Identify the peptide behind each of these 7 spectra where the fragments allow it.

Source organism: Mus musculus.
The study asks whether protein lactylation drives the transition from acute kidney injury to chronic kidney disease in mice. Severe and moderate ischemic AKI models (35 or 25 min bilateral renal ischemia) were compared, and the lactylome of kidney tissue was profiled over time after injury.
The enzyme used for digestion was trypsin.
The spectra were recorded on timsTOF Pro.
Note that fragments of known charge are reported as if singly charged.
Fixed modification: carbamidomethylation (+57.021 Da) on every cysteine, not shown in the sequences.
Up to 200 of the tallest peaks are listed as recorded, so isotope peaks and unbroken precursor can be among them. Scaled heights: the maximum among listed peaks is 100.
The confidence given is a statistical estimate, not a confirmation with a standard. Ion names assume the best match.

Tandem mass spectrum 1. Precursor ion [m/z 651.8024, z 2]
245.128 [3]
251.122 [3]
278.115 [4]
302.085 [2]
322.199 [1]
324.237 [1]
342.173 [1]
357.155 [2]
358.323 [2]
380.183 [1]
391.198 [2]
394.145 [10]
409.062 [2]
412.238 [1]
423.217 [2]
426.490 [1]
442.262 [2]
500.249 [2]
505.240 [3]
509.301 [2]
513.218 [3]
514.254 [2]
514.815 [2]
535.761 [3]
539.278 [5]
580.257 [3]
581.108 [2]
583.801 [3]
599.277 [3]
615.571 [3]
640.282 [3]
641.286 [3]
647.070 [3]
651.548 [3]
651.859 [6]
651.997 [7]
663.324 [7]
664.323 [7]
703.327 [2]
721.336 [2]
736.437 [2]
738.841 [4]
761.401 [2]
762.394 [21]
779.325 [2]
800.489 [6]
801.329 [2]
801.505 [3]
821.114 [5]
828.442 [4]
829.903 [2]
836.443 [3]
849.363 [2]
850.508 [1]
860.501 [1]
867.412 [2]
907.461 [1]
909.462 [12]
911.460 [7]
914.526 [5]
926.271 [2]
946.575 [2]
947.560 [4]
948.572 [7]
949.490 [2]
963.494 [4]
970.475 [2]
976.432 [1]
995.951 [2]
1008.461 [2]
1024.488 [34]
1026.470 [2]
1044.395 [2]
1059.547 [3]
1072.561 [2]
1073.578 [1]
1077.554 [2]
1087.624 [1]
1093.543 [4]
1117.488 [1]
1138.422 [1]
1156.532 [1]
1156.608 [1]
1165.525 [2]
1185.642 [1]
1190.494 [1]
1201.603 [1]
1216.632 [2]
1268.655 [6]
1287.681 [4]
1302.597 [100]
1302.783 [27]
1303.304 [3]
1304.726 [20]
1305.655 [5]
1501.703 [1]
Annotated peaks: p = 1302.60, y7 = 1024.49, y5 = 762.39, y6 = 909.46, b3 = 394.15, y4 = 663.32, a2 = 251.12, b5 = 640.28
Call: FMDFVCK[+86.0368]NR
Estimated probability: 90%
Runners-up: none found
Elemental formula: C57H87N15O16S2
Theoretical neutral mass: 1301.5897 Da
Intensity explained: 41%
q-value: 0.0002
Organism: Mus musculus
Order not fixed by the main ion series: F1-M2, C6-R9

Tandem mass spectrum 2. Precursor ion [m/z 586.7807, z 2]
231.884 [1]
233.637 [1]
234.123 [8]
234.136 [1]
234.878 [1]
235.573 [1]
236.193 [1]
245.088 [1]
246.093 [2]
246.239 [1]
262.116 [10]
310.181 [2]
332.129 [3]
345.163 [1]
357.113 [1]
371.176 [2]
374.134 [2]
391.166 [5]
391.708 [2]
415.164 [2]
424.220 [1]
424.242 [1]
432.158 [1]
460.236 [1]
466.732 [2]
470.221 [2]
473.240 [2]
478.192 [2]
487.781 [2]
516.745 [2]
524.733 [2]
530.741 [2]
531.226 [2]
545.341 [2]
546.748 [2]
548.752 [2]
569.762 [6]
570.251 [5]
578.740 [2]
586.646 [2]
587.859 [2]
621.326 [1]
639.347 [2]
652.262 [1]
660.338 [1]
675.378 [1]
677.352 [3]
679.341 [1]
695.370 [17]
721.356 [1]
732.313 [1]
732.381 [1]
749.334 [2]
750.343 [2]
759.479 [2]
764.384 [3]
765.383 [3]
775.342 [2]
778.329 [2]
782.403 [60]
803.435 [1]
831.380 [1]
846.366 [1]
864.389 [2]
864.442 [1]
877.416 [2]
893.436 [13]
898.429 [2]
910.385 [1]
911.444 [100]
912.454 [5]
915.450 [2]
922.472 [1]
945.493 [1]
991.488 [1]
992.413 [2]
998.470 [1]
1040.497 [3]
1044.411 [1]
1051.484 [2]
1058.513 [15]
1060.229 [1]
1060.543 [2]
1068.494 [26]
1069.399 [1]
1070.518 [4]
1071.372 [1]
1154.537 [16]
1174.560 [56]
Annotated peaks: y7 = 911.44, y6 = 782.40, y5 = 695.37, y8 = 1058.51, y7-18 = 893.44, b2 = 262.12, a2 = 234.12, y7 13C = 912.45, b3 = 391.17, y8-18 = 1040.50, y6-17 = 765.38, y6-18 = 764.38, y6^2+ = 391.71, b3-17 = 374.13, y2 = 310.18, b4 = 478.19, b6 = 749.33, b7-17 = 846.37, b6-17 = 732.31, y3 = 424.22, y4-17 = 621.33, b2-17 = 245.09
Call: NFESGK[+86.0368]NYK
Estimated probability: 90%
Runners-up: none found
Elemental formula: C52H77N13O18
Theoretical neutral mass: 1171.5510 Da
Intensity explained: 56%
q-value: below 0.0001
Organism: Mus musculus
Order not fixed by the main ion series: G5-K6, Y8-K9

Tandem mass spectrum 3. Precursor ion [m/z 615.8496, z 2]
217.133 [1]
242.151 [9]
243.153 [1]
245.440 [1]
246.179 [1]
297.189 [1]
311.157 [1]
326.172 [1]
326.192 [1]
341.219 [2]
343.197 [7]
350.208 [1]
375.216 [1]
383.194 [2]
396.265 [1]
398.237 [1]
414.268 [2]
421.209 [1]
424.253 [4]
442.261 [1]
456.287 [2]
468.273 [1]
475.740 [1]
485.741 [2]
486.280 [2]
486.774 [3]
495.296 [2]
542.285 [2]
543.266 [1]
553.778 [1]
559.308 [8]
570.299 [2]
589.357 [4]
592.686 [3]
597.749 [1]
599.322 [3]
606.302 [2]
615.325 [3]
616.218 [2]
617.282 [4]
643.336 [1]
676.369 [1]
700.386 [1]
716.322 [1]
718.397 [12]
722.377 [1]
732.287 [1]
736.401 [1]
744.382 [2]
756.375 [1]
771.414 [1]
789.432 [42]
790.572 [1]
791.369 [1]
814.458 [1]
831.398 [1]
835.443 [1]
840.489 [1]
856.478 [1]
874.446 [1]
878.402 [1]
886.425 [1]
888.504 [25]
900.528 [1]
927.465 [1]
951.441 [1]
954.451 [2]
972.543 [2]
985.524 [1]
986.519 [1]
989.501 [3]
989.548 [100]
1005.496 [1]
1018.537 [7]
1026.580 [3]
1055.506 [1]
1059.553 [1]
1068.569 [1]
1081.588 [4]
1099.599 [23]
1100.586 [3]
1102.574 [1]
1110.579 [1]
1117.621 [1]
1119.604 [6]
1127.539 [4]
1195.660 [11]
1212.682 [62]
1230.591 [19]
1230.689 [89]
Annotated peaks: y8 = 989.55, p = 1230.69, y6 = 789.43, y7 = 888.50, y9-18 = 1099.60, y5 = 718.40, b2 = 242.15, y9^2+ = 559.31, b3 = 343.20, y4 = 589.36, b4-18 = 424.25, y9-17 = 1100.59, y8-17^2+ = 486.77, y8-18^2+ = 486.28, a4 = 414.27, b5-18 = 495.30, y2 = 246.18, b3-17 = 326.17, b2 13C = 243.15, b4 = 442.26, b8 = 985.52, y5-18 = 700.39, y6-18 = 771.41, y9 = 1117.62, b7 = 856.48
Call: LQTVAEK[+86.0368]EVK
Estimated probability: 90%
Runners-up: none found
Elemental formula: C54H95N13O19
Theoretical neutral mass: 1229.6867 Da
Intensity explained: 64%
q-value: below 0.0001
Organism: Mus musculus
Order not fixed by the main ion series: V9-K10

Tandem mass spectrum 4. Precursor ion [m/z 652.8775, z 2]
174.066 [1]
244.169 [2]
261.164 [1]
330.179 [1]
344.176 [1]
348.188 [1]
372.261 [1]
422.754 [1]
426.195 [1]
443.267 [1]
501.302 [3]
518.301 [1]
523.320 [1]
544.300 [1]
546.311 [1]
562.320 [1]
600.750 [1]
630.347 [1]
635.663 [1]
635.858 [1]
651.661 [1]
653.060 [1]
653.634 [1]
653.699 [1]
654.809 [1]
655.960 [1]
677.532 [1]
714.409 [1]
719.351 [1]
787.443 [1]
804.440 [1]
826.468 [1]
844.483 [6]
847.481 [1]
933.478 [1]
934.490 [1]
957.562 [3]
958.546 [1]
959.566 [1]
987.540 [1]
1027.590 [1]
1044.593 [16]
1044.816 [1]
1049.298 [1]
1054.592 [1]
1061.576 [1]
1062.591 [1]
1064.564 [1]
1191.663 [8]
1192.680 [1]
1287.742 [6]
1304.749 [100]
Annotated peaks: p = 1304.75, y8 = 1044.59, y9 = 1191.66, y6 = 844.48, y4 = 501.30, y7 = 957.56, y2 = 244.17, y5 = 630.35, b6 = 804.44, b2 = 261.16, b3-18 = 330.18, y3 = 372.26, b3 = 348.19, int. SLK[+86.0368]E = 544.30, b8 = 1061.58, b4-18 = 443.27, int. FSLK[+86.0368] = 562.32, b7 = 933.48, y6-18 = 826.47
Call: LFSLK[+86.0368]EEKPK
Estimated probability: 90%
Runners-up: none found
Elemental formula: C61H101N13O18
Theoretical neutral mass: 1303.7388 Da
Intensity explained: 84%
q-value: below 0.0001
Organism: Mus musculus
Order not fixed by the main ion series: P9-K10

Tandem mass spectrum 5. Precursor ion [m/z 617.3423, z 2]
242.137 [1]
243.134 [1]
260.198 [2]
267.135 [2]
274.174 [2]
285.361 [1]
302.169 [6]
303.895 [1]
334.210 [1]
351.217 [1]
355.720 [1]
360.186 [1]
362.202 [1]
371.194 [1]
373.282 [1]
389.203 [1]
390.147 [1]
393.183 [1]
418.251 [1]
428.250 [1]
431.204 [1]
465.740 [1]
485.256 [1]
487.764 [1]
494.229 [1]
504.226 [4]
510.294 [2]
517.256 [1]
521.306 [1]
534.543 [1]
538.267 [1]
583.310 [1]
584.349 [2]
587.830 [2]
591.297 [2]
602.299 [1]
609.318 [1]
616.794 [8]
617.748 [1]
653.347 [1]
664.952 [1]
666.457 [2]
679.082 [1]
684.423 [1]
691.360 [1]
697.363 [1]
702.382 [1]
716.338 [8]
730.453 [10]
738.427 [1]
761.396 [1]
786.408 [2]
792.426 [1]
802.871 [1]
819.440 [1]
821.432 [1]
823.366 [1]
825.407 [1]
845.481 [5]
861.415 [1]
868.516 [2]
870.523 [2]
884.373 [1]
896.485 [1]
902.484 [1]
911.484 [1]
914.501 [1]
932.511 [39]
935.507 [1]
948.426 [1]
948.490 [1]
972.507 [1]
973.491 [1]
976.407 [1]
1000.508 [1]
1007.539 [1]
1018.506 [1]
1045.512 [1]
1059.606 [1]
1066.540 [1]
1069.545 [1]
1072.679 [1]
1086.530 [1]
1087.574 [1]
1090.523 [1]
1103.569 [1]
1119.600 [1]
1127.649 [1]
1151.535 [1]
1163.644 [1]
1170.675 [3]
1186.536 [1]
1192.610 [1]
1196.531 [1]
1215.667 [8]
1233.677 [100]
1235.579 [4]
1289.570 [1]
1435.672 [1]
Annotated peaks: p = 1233.68, y8 = 932.51, y6 = 730.45, b2 = 302.17, y7 = 845.48, b4 = 504.23, int. PIM[+15.9949]LL = 584.35, y2 = 260.20, y8-64 = 868.52, y6-64 = 666.46, a2 = 274.17, b3 = 389.20, b7^2+ = 431.20, y3 = 373.28, b3-18 = 371.19, y8-18 = 914.50, b9 = 1087.57
Call: SK[+86.0368]SDPIM[+15.9949]LLK
Estimated probability: 90%
Runners-up: none found
Elemental formula: C54H96N12O18S
Theoretical neutral mass: 1232.6686 Da
Intensity explained: 65%
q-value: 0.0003
Organism: Mus musculus
Order not fixed by the main ion series: S1-K2, P5-M7

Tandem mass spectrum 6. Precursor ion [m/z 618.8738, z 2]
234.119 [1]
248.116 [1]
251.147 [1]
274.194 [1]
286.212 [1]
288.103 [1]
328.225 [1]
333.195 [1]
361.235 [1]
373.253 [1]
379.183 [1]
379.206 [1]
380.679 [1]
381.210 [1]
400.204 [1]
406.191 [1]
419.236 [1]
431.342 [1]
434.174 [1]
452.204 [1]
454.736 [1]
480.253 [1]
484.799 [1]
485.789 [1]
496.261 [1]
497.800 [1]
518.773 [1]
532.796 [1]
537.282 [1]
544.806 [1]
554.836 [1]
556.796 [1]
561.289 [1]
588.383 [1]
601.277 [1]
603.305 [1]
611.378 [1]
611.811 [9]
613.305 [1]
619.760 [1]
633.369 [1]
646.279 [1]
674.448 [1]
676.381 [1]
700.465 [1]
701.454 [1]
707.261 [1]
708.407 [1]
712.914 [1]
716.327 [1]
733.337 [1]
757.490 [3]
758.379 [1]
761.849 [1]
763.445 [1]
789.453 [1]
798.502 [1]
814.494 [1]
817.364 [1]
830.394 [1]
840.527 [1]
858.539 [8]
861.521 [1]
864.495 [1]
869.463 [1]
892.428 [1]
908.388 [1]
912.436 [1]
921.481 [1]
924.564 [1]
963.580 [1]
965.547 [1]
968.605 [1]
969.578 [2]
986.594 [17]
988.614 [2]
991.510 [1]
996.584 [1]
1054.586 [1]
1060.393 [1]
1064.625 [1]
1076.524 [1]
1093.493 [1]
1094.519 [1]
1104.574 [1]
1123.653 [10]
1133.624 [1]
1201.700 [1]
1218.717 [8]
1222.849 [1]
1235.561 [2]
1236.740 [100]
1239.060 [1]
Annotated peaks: p = 1236.74, y8 = 986.59, y9 = 1123.65, y7 = 858.54, y6 = 757.49, y8-17 = 969.58, b3 = 379.21, b2 = 251.15, b7 = 864.50, y3 = 373.25, y5 = 700.47, y7-18 = 840.53, y8-18^2+ = 484.80, b4 = 480.25
Call: IHQTGLK[+86.0368]VVR
Estimated probability: 35%
Runners-up: none found

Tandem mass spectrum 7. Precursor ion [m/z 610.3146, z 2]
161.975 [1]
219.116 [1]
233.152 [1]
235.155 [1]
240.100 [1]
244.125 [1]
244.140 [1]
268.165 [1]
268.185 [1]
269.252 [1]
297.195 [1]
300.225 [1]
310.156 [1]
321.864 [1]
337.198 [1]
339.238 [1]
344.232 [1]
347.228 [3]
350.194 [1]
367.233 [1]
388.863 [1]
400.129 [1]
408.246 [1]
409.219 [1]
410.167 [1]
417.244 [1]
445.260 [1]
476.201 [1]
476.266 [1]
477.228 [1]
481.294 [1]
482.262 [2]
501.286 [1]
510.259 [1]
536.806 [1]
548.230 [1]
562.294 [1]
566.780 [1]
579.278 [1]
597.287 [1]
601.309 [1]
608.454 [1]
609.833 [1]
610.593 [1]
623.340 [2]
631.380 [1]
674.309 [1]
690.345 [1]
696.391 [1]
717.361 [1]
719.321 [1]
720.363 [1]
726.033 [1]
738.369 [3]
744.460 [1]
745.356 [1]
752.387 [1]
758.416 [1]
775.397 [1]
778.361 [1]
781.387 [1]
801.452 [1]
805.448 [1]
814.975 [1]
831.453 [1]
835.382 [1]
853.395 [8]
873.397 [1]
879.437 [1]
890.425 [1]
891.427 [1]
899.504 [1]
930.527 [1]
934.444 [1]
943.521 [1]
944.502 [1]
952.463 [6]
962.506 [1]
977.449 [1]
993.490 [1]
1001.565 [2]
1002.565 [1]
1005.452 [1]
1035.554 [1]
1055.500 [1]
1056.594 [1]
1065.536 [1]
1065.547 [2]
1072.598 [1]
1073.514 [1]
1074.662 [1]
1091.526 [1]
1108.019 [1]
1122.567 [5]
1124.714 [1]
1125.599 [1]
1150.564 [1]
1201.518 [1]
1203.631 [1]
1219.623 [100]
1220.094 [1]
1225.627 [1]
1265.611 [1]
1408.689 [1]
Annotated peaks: p = 1219.62, y6 = 853.40, y7 = 952.46, y9 = 1122.57, y5 = 738.37, y2 = 347.23, y8 = 1065.55, y4 = 623.34, b5 = 482.26, b6 = 597.29, b8 = 873.40, b4 = 367.23, p-18^2+ = 601.31, b9 = 1073.51, b3 = 268.17, a4 = 339.24, y5-18 = 720.36, b6-18 = 579.28, y7-18 = 934.44, y6-18 = 835.38, b9-18 = 1055.50
Call: PGLVDDFEK[+72.0211]K
Estimated probability: 90%
Runners-up: none found
Elemental formula: C55H86N12O19
Theoretical neutral mass: 1218.6132 Da
Intensity explained: 86%
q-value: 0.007
Organism: Mus musculus
Order not fixed by the main ion series: F7-E8